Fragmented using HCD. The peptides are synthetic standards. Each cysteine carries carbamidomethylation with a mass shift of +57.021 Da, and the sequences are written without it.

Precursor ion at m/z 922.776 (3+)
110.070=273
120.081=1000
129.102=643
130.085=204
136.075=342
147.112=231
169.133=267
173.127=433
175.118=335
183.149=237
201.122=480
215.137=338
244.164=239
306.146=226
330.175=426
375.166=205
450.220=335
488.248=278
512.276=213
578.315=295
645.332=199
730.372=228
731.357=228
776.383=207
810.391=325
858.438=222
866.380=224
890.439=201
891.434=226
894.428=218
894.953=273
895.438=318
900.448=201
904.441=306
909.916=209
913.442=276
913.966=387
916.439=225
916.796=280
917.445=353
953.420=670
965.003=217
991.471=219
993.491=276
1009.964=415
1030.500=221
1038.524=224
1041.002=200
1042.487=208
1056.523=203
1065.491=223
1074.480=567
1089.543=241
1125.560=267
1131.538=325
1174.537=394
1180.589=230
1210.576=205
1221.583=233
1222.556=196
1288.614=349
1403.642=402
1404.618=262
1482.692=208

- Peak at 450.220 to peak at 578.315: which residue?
  Here the gap is 128.095, a match for lysine (K) with its residue mass of 128.095.

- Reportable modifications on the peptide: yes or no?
  No modifications to list.

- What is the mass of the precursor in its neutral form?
  With 1.00728 as the proton mass, (m/z − 1.00728) × 3 = 2765.306 Da.

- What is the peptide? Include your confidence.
  ISFASIEISSDNVDYSDLTMKTSDK
How sure: high, 99%

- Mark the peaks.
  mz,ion
120.081,imm F
129.102,y1-H2O
130.085,y1-NH3
136.075,imm Y
147.112,y1
173.127,a2
201.122,b2
215.137,internal-LT
306.146,internal-SFA
330.175,b3-H2O
450.220,y4
488.248,b5-H2O
578.315,y5
730.372,b7-H2O
810.391,y7
866.380,y15(2+)
909.916,y16(2+)
953.420,y17(2+)
1009.964,y18(2+)
1038.524,y9
1065.491,y19-H2O(2+)
1074.480,y19(2+)
1125.560,y10
1174.537,y21(2+)
1288.614,y11
1403.642,y12

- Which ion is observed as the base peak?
  That peak, m/z 120.081, is imm F: the immonium ion of phenylalanine.